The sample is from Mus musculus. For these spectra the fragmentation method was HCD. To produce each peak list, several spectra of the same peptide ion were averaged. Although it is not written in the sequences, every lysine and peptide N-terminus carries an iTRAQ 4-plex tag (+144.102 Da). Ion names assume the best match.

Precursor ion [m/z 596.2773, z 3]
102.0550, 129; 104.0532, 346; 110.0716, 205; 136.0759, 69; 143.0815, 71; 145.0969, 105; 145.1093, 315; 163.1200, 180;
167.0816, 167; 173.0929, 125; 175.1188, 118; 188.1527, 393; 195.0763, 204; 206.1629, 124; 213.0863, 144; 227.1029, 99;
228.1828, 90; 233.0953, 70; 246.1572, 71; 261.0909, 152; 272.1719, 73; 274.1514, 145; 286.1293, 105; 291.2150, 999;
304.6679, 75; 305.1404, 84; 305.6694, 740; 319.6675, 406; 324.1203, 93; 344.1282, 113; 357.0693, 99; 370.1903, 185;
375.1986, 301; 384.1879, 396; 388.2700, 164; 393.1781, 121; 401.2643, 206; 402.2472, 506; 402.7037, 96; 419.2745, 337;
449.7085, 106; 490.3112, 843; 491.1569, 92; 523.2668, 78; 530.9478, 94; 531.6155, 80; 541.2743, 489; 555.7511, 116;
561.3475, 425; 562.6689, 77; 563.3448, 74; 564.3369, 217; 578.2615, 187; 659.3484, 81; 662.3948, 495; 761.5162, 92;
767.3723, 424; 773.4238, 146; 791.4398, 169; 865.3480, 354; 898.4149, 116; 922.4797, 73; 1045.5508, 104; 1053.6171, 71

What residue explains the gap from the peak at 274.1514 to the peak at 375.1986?
Spacing 101.0472 -> threonine (T), residue mass 101.0477.

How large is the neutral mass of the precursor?
That works out to 1785.810 Da: (m/z − 1.00728) × 3.

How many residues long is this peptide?
Number of residues: 13.

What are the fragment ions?
291.2150 y1 +K; 419.2745 y2 +Q; 490.3112 y3 +A; 561.3475 y4 +A; 662.3948 y5 +T; 791.4398 y6 +E; 922.4797 y7 +M; 274.1514 b1 +E; 375.1986 b2 +T; 865.3480 b6; 401.2643 y2-H2O; 402.2472 y2-NH3; 773.4238 y6-H2O; 541.2743 b4-H3PO4; 767.3723 b6-H3PO4; 898.4149 b7-H3PO4; 246.1572 a1; 143.0815 int(AA); 145.0969 int(TA-CO); 173.0929 int(TA); 227.1029 int(PE); 233.0953 int(EM-CO); 261.0909 int(EM); 491.1569 int(PS[Phospho]PE); 102.0550 imm. E; 104.0532 imm. M; 145.1093 intact tag

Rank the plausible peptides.
  ETPS[Phospho]PEMETAAQK (confidence 0.98)

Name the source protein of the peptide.
Unconventional myosin-IXb (Myo9b, Q9QY06), residues 1110 to 1122.

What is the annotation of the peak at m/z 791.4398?
The ion y6 gives the peak at m/z 791.4398; it corresponds to the last 6 residues (ETAAQK), charge 1+.

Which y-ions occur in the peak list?
y1, y2, y3, y4, y5, y6 and y7.